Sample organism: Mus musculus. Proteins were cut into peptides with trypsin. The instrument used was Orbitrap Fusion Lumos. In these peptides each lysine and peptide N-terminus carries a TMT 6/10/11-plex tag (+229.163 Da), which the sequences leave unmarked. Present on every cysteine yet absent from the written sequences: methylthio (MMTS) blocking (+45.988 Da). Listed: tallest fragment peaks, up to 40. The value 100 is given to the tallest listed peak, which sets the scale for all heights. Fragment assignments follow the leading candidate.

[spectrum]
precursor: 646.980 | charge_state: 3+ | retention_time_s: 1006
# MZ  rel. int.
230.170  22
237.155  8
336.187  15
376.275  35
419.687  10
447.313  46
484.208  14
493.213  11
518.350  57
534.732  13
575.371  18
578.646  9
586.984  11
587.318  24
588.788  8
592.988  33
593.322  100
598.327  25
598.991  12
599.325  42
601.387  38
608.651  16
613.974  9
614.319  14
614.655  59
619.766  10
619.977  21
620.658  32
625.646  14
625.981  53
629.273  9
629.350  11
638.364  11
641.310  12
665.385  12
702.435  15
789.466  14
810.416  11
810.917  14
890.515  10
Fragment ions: 230.170 intact tag; 237.155 b2^2+; 336.187 b4-98^2+; 376.275 y1; 419.687 b5-18^2+; 447.313 y2; 484.208 b6-18^2+; 493.213 b6^2+; 518.350 y3; 534.732 b7-18^2+; 588.788 b9-98^2+; 601.387 y4-64; 614.319 parent-98^3+; 625.646 parent-64^3+; 641.310 parent-17^3+; 665.385 y4; 702.435 y5-64; 789.466 y6-64; 890.515 y7-64
Plausible peptides:
1. SRS[+79.9663]ESETSTM[+15.9949]AAK (70%)
2. S[+79.9663]RSESETSTM[+15.9949]AAK (10%)
3. SRSES[+79.9663]ETSTM[+15.9949]AAK (10%)
Same sequence; the site is what is uncertain.
From protein: Protein ARK2N (Ark2n, Q8BH50); Position in protein: 143-155